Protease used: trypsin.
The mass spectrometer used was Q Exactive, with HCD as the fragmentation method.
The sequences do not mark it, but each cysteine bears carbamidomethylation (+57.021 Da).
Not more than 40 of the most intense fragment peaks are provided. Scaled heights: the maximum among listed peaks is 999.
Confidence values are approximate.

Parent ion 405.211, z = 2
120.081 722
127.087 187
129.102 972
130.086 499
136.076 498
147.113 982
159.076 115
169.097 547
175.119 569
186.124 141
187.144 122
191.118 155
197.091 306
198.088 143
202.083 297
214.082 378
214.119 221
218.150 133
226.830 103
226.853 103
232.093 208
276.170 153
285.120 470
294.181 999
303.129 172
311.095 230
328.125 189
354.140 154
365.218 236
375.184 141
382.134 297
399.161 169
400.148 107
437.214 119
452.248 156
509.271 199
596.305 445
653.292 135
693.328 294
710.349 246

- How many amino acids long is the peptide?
  It contains 8 residues.

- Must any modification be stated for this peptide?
  No, none.

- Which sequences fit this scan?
  1) VNSGSAFK (secure)

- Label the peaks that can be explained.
  120.081: Imm-F, 129.102: y1-H2O, 130.086: y1-NH3, 147.113: y1, 159.076: internal SA, 186.124: a2, 197.091: b2-NH3, 202.083: internal NS, 214.082: internal SGS-H2O, 214.119: b2, 232.093: internal SGS, 276.170: y2-H2O, 294.181: y2, 303.129: internal SGSA, 365.218: y3, 452.248: y4, 509.271: y5, 596.305: y6, 710.349: y7